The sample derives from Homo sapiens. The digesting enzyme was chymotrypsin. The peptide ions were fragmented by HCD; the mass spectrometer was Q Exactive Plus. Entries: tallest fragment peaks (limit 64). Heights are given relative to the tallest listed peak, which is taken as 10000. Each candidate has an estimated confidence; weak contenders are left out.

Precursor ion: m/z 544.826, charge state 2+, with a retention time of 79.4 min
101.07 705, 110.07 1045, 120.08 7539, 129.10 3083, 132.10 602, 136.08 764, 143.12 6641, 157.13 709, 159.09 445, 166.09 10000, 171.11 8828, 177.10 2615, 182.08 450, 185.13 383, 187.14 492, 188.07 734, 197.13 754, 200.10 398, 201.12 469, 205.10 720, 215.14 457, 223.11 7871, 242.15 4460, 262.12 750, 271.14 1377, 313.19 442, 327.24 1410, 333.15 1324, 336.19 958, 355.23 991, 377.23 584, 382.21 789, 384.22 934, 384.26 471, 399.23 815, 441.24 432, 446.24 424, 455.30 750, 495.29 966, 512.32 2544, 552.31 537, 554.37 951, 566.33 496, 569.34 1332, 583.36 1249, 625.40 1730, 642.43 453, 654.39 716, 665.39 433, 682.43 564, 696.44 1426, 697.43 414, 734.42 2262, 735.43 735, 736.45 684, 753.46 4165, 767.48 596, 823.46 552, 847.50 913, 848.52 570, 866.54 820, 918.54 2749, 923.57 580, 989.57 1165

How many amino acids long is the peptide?
Its length is 11 residues.

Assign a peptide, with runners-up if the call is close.
* VAAIKAAQLGF 99%

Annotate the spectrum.
imm(Q) (101.07), imm(F) (120.08), a(2) (143.12), int AI-CO (157.13), y(1) (166.09), b(2) (171.11), int AI (185.13), int AQ (200.10), y(2)-H2O (205.10), y(2) (223.11), b(3) (242.15), int AAQ (271.14), int AQL (313.19), a(4) (327.24), y(3) (336.19), b(4) (355.23), b(8)++ (377.23), int AAIK (384.26), int KAAQ (399.23), y(4)-H2O (446.24), y(10)++ (495.29), b(6) (554.37), b(7) (625.40), y(7) (734.42), b(8) (753.46), y(8) (847.50), b(9) (866.54), y(9) (918.54), b(10) (923.57), y(10) (989.57)

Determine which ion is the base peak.
m/z 166.09 represents y(1), namely the last residue (F), charge 1+.